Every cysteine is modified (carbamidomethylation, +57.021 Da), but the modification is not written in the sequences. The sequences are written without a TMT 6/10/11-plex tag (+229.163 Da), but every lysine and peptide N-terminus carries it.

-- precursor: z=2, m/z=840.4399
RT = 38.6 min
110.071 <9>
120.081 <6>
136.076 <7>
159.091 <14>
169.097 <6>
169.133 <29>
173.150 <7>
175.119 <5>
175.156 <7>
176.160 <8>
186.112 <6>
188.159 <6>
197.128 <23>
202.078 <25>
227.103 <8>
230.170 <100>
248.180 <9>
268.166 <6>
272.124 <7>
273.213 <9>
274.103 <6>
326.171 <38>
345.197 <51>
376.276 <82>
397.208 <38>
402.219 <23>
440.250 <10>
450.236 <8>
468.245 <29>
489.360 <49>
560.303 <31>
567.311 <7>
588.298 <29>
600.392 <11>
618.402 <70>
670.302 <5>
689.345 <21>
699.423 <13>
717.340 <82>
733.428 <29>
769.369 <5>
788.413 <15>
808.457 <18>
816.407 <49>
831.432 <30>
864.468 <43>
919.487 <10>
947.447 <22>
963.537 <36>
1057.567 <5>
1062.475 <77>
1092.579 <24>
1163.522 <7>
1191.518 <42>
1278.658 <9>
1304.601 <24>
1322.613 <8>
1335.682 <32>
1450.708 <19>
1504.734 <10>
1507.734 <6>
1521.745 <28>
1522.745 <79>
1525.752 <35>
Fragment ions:
| m/z | ion |
|---|---|
| 159.09 | W immonium |
| 230.17 | cleaved tag |
| 345.20 | b1 |
| 376.28 | y1 |
| 402.22 | b2 |
| 489.36 | y2 |
| 560.30 | a3 |
| 588.30 | b3 |
| 600.39 | y3-18 |
| 618.40 | y3 |
| 689.35 | a4 |
| 717.34 | b4 |
| 733.43 | y4 |
| 788.41 | a5 |
| 816.41 | b5 |
| 831.43 | precursor-18^2 |
| 864.47 | y5 |
| 947.45 | b6 |
| 963.54 | y6 |
| 1062.48 | b7 |
| 1092.58 | y7 |
| 1163.52 | a8 |
| 1191.52 | b8 |
| 1278.66 | y8 |
| 1304.60 | b9 |
| 1335.68 | y9 |
Potential peptides:
* DGWEVMDELK: 0.99
Modifications: only the fixed ones; Formula: C69[13C]8H120N14[15N]2O23S; Explained intensity: 64%; Order not fixed by the main ion series: none

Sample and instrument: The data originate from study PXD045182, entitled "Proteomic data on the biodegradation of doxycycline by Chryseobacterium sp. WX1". Source species: Chryseobacterium sp. P567. Conditions of this sample: strain: WX1; material: cells; time: 24 h; medium: doxycycline degradation medium. The proteins were cleaved with trypsin. Mass spectrometer: Orbitrap Exploris 480. Fragmentation method: HCD.